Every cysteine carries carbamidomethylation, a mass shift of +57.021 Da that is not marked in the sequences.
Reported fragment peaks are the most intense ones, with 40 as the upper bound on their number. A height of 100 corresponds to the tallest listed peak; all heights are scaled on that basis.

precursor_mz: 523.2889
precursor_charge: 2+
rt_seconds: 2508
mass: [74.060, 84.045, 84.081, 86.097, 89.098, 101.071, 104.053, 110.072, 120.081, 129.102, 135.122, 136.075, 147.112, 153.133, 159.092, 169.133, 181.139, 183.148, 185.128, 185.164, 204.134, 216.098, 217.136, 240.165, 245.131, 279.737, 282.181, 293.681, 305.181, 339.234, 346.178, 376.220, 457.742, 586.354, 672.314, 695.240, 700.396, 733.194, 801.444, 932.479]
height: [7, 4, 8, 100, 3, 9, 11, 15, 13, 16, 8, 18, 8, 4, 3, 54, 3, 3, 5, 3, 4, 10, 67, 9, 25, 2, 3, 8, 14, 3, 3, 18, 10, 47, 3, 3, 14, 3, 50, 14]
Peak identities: y1 147.112 | y2 204.134 | y3 305.181 | y4 376.220 | y6 586.354 | y6²⁺ 293.681 | y7 700.396 | y8 801.444 | y9 932.479 | b2 245.131 | b3 346.178 | y1-H2O 129.102 | y9-H2O²⁺ 457.742 | a2 217.136 | internal-IA 185.128 | internal-TN 216.098 | internal-PIA 282.181 | immonium T 74.060 | immonium K-NH3 84.081 | immonium L/I 86.097 | immonium M 104.053
Top candidate: IMTNPIATGK, 0.99
Modified residues: none; Explained intensity: 73%; Protein match: LIM and cysteine-rich domains protein 1 (LMCD1, Q9NZU5); Precursor neutral mass: 1044.563 Da

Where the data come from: The sample under study is from Homo sapiens. Recorded for this sample: strain: HCA2-hTert; material: primary fibroblasts; genotype: ATG7 knockout; treatment: heavy SILAC labeling (13C6 Arg, 13C6 Lys); time: 2 days of labeling; medium: SILAC MEM with 15% dialyzed FBS; setting: confluent quiescent culture. Dissociation method: HCD.